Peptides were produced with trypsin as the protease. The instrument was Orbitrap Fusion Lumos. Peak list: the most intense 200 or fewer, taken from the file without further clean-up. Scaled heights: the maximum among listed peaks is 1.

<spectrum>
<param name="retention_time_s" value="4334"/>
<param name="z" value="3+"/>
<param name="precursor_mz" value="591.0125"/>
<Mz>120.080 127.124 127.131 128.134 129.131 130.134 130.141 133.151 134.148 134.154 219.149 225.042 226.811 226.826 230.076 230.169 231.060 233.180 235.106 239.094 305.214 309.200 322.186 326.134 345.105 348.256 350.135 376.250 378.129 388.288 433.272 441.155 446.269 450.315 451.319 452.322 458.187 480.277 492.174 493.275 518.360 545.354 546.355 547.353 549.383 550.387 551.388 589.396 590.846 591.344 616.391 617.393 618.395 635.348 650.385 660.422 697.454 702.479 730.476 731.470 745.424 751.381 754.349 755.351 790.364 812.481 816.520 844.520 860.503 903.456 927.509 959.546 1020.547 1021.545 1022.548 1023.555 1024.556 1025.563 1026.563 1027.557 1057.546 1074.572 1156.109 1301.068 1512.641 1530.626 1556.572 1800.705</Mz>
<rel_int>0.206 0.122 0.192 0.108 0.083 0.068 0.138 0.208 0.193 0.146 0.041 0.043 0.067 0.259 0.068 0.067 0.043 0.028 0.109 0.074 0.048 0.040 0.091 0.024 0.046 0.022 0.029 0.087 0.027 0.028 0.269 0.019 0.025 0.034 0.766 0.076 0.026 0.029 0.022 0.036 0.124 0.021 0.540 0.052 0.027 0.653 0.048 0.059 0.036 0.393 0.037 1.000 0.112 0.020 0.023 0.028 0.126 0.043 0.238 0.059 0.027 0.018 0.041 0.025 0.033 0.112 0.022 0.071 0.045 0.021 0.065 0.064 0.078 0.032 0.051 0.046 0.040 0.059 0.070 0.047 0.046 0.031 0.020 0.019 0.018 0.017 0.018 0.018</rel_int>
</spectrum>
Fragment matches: y1 451.319, y2 550.387, y3 697.454, y4 812.481, y5 927.509, b1 376.250, b2 433.272, b3 546.355, b4 617.393, b5 730.476, b6 844.520, b7 959.546, b8 1074.572, b8-NH3 1057.546, a1 348.256, a3 518.360, a4 589.396, a5 702.479, a6 816.520, ND internal 230.076, DN[+0.9840] internal 231.060, NDN[+0.9840] internal 345.105, DN[+0.9840]F internal 378.129, LNDN[+0.9840] internal 458.187, NDN[+0.9840]F internal 492.174, Imm-F 120.080, intact tag 305.214, tag reporter 127.124, tag reporter 127.131, tag reporter 128.134, tag reporter 129.131, tag reporter 130.134, tag reporter 130.141, tag reporter 133.151, tag reporter 134.148, tag reporter 134.154, y1 isotope 452.322, b3 isotope 547.353, y2 isotope 551.388, b4 isotope 618.395
Candidate: [+304.2071]-AGIALNDN[+0.9840]FVK[+304.2071]
Confidence: 99%
Formula: C68[13C]14H133N15[15N]4O23
Precursor error: -0.9 ppm
Explained intensity: 72%
Bond coverage: 10 of 10
Observed mass: 1770.016 Da